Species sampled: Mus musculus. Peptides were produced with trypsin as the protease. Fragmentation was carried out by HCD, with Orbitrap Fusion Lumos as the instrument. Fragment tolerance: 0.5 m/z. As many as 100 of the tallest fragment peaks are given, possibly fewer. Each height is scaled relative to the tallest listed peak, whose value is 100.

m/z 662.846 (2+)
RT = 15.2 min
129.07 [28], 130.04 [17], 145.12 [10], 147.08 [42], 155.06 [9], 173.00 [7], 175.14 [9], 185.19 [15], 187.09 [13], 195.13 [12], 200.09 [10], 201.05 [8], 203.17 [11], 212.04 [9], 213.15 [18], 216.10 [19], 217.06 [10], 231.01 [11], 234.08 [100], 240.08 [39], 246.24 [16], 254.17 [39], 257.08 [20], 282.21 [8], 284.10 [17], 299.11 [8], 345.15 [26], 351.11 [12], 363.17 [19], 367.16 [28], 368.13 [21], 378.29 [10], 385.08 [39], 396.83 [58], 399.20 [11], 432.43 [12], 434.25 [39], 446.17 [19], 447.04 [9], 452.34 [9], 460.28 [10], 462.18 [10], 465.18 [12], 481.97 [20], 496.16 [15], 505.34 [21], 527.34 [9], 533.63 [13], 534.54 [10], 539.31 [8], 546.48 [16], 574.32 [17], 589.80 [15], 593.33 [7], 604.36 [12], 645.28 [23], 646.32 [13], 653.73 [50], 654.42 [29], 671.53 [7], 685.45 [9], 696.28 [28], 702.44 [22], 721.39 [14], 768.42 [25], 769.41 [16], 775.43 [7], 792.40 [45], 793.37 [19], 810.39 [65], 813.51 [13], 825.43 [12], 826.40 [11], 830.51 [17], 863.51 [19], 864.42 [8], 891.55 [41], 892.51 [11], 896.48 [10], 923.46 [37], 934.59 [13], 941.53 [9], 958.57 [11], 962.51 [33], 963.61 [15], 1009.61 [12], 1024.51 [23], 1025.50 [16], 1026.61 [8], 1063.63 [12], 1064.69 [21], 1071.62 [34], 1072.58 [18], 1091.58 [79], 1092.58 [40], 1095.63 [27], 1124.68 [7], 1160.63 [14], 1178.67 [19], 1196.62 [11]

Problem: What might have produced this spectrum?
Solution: PRPSGPEAVAESK (confidence 99%)

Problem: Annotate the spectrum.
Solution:
y1	147.08
y2	234.08
y3	363.17
y4	434.25
y6	604.36
y7++	367.16
y8	830.51
y11	1071.62
b2	254.17
b3	351.11
b7	721.39
b8	792.40
b8++	396.83
b9	891.55
b10	962.51
b11	1091.58
b12	1178.67
y1-H2O	129.07
y2-H2O	216.10
y3-H2O	345.15
b6-H2O	574.32
b8-NH3	775.43
b12-H2O	1160.63
prec-H2O++	653.73
b8 iso1	793.37
b9 iso1	892.51
b10 iso1	963.61
y11 iso1	1072.58
b11 iso1	1092.58

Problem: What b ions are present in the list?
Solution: b2, b3, b7, b8, b9, b10, b11 and b12.

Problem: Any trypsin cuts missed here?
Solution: Count: 0.